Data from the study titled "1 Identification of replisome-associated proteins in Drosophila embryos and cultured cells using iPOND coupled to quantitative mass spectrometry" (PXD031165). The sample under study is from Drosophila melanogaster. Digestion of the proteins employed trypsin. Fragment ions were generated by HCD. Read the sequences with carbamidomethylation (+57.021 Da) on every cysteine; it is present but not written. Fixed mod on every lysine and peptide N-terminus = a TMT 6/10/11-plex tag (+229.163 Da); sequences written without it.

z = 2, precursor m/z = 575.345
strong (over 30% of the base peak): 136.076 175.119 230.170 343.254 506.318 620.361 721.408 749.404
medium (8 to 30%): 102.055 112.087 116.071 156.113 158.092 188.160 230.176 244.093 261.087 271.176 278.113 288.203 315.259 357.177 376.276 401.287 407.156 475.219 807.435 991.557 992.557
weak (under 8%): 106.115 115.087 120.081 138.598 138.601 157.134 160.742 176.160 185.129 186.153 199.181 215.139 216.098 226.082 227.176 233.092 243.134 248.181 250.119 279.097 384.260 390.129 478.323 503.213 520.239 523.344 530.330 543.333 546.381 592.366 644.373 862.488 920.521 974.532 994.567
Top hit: LYNELLR, probability 80%; or LYNEILR, probability 10%; or IYNELIR, probability 10%
Observed mass: 1148.675 Da
Matched peaks, taking the likeliest candidate: 102.055 is immonium E, 112.087 is immonium R-NH3, 136.076 is immonium Y, 158.092 is y1-NH3, 175.119 is y1, 199.181 is internal LL-CO, 215.139 is internal EL-CO, 216.098 is internal NE-CO, 226.082 is internal NE-H2O, 227.176 is internal LL, 230.170 is cleaved tag, 243.134 is internal EL, 244.093 is internal NE, 250.119 is internal YN-CO, 271.176 is y2-NH3, 278.113 is internal YN, 288.203 is y2, 315.259 is a1, 343.254 is b1, 357.177 is internal NEL, 384.260 is y3-NH3, 401.287 is y3, 407.156 is internal YNE, 478.323 is a2, 506.318 is b2, 520.239 is internal YNEL, 530.330 is y4, 592.366 is a3, 620.361 is b3, 644.373 is y5, 721.408 is a4, 749.404 is b4, 807.435 is y6, 862.488 is b5